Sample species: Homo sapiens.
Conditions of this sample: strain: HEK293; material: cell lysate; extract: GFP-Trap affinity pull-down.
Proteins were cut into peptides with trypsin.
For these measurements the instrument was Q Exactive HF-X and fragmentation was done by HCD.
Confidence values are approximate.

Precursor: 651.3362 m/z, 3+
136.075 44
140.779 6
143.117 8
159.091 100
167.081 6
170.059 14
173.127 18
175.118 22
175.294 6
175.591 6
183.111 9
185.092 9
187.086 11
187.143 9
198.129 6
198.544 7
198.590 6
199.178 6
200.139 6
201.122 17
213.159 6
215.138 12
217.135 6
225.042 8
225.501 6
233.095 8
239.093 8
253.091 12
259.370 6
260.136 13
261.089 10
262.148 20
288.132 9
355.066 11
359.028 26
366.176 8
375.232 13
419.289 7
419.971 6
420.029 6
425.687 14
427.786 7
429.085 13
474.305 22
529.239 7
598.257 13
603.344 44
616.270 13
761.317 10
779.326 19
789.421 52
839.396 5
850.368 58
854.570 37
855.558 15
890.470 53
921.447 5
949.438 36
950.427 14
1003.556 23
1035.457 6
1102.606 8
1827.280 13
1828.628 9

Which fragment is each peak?
136.075 (immonium Y), 159.091 (immonium W), 173.127 (internal LS-CO), 175.118 (y1), 183.111 (internal LS-H2O), 187.143 (internal IT-CO), 201.122 (internal LS), 213.159 (internal VI), 215.138 (internal IT), 253.091 (b2), 260.136 (internal TW-CO), 262.148 (y2), 288.132 (internal TW), 366.176 (b3), 375.232 (y3), 425.687 (b7++), 474.305 (y4), 529.239 (b4), 598.257 (b5-H2O), 603.344 (y5), 616.270 (b5), 761.317 (b6-H2O), 779.326 (b6), 789.421 (y6), 850.368 (b7), 890.470 (y7), 921.447 (a8), 949.438 (b8), 1003.556 (y8), 1102.606 (y9)

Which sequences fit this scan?
HDIYSYAVITWEVLSR - 99%

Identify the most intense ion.
The signal at m/z 159.091 is annotated immonium W: the immonium ion of tryptophan.